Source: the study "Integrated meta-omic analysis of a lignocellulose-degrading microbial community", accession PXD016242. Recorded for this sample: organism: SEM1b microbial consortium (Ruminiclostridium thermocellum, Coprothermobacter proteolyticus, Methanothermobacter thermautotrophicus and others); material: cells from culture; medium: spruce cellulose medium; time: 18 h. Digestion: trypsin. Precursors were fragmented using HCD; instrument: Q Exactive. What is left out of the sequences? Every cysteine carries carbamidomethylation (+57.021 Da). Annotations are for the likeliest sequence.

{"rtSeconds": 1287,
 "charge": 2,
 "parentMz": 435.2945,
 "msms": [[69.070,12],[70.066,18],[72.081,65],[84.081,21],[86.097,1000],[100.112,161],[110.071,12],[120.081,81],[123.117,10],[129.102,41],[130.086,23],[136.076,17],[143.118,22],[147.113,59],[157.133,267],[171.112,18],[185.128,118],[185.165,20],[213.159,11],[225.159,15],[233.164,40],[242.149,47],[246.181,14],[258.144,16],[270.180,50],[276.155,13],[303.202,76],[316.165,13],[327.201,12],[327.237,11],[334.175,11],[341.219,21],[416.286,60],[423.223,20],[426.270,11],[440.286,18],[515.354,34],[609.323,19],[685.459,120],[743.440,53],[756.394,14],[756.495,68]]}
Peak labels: L/I immonium 86.097, a(2) 157.133, y(7) 685.459, b(2) 185.128, y(3) 303.202, y(8) 756.495, V immonium 72.081, y(4) 416.286, y(1) 147.113, GLV internal 270.180, b(3) 242.149, y(1)-H2O 129.102, y(5) 515.354, y(1)-NH3 130.086, GL-CO internal 143.118, K-NH3 immonium 84.081, AGLV internal 341.219, LV-CO internal 185.165, GL internal 171.112, y(2) 246.181, LV internal 213.159
Interpretation: LAGLVIGVK (secure)
PTMs: none | Theoretical neutral mass: 868.5746 Da | Precursor mass error: -0.2 ppm | Share of listed intensity explained: 79% | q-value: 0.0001 | Source protein: Glutamyl-tRNA(Gln) amidotransferase subunit A (gatA, O27540) | Observed mass: 868.574 Da | Order not shown by the fragments: none